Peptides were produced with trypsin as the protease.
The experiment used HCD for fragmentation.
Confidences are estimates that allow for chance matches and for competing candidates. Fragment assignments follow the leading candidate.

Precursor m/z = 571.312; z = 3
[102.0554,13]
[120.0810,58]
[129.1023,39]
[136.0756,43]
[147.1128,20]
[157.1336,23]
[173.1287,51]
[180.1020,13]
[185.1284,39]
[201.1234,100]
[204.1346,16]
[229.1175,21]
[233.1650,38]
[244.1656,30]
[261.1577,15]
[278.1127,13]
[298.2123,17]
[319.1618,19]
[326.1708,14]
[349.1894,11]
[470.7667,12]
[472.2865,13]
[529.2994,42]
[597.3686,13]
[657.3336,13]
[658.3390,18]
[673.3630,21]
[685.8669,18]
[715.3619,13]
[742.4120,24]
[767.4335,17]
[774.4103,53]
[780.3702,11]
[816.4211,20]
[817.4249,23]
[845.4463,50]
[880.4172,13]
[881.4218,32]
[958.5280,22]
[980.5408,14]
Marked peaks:
147.1128: y1
244.1656: y2
597.3686: y5
685.8669: y12++
742.4120: y13++
229.1175: b2
129.1023: y1-H2O
774.4103: b14-H2O++
201.1234: a2
Ranking:
1. DILDDLSSQKPQKPK, strong
Chemical formula: C74H126N20O26 | Share of listed intensity explained: 31% | Cleavages seen: 5 of 14 | Observed mass: 1710.914 Da